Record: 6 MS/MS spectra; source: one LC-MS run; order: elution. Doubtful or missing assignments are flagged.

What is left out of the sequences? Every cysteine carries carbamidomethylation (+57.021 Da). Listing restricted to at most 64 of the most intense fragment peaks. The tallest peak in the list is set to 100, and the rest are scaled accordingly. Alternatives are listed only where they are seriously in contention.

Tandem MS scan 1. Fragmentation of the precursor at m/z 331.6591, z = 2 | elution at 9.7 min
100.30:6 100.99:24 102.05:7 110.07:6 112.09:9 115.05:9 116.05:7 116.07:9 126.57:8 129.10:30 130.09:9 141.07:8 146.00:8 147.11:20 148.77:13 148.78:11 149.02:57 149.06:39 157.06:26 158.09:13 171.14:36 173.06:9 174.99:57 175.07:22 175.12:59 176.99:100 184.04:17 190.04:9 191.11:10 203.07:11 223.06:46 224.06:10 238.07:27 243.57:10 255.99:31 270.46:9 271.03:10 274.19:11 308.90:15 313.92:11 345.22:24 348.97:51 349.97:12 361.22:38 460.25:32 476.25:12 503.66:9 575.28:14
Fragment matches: no assignments
Assignment: unassigned
Observed mass: 661.304 Da

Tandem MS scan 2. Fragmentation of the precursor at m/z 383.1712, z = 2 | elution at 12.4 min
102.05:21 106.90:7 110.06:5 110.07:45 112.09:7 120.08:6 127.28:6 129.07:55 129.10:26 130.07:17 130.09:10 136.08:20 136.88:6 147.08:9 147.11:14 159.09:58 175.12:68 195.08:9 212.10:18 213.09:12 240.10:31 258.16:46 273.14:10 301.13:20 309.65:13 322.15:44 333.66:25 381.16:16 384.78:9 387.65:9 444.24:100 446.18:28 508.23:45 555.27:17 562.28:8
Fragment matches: no assignments
Assignment: no confident match
Observed mass: 764.328 Da

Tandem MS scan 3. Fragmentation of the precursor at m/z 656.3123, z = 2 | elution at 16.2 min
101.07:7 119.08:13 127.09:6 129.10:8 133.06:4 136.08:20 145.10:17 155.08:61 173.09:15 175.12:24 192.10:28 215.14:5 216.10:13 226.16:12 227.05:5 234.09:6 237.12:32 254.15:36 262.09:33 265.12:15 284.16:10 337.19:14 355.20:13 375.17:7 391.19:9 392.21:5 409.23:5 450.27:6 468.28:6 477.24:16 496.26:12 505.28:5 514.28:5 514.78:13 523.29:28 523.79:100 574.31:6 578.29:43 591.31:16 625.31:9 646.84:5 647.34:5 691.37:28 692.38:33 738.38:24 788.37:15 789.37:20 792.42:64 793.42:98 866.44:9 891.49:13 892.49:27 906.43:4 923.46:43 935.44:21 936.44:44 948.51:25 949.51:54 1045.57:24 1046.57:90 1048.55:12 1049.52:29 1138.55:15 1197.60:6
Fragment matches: no assignments
Assignment: unassigned
Observed mass: 1310.610 Da
Several fragments fit a peptide of similar m/z: YTPGVTLTTNSR [z=2] - y_1 175.12, b_2 265.12, y_4 477.24, y_5 578.29, y_6 691.37, y_7 792.42, y_8 891.49, y_9 948.51, y_10 1045.57

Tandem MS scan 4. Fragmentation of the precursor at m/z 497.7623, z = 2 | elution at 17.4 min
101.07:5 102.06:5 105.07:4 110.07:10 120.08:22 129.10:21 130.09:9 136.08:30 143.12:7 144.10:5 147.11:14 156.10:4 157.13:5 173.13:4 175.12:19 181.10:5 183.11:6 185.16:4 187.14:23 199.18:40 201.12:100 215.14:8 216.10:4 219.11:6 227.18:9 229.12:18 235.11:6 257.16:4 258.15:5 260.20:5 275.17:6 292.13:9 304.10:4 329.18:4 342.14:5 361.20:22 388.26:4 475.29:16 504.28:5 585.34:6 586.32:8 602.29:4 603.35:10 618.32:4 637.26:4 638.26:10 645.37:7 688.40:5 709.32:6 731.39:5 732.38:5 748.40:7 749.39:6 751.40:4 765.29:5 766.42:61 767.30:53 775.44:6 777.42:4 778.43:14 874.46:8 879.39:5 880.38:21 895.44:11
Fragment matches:
147.11: y_1 +K
275.17: y_2 +Q
388.26: y_3 +L
475.29: y_4 +S
603.35: y_5 +Q
766.42: y_6 +Y
229.12: b_2 +DI
129.10: y_1-H2O
130.09: y_1-NH3
257.16: y_2-H2O
258.15: y_2-NH3
585.34: y_5-H2O
586.32: y_5-NH3
748.40: y_6-H2O
749.39: y_6-NH3
201.12: a_2
329.18: internal QSL
101.07: imm. Q
136.08: imm. Y
Assignment: DIYQSLQK (98%)
Share of listed intensity explained: 44% | Cleavages seen: 6 of 7 | From protein: 2-oxoglutarate dehydrogenase E1 component (VC_2087, Q9KQB3) | Location: 156-163 | Protein's organism: Vibrio cholerae | Observed mass: 993.510 Da

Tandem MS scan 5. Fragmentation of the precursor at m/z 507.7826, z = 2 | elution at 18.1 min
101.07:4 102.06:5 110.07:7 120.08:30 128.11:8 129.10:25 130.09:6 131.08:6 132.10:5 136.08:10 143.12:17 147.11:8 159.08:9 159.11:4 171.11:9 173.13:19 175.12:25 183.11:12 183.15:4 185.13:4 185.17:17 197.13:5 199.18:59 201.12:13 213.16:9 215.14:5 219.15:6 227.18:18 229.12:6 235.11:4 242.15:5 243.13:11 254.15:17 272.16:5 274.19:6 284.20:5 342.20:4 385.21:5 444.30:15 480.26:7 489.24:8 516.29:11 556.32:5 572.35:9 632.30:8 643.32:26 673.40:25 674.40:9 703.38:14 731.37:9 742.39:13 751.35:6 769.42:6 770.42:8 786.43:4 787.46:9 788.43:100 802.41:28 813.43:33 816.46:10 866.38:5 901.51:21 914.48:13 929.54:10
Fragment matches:
175.12: y_1 +R
632.30: y_5
731.37: y_6 +V
802.41: y_7 +A
213.16: b_2 +VL
284.20: b_3 +A
185.17: a_2
Assignment: VLAVNLDDR (65%)
Observed mass: 1013.551 Da

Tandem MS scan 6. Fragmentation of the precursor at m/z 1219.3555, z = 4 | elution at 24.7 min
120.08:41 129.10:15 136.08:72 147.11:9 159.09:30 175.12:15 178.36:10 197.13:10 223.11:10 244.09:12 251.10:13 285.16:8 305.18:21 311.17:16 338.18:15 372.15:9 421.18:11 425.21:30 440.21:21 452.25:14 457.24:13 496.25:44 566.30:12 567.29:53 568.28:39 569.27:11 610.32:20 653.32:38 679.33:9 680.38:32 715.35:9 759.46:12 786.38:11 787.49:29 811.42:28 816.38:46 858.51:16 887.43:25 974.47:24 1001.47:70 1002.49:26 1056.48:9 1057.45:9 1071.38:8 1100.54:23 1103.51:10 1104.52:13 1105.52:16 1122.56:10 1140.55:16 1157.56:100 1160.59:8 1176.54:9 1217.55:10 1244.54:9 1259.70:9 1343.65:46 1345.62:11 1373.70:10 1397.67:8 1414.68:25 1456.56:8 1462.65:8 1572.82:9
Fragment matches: no assignments
Assignment: no reliable match
Observed mass: 4873.393 Da

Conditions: Species of origin: Vibrio cholerae O1 biovar El Tor str. N16961. Membrane fractions of Vibrio cholerae wild type, a glpG deletion mutant and an rssP insertion mutant were compared by label-free proteomics. The aim was to find proteins that need the rhomboid proteases GlpG or RssP for membrane localization. Recorded for this sample: strain: N16961; material: membrane fraction; fraction: gel band 10. The proteins underwent trypsin digestion. Spectrometer: Orbitrap Fusion Lumos.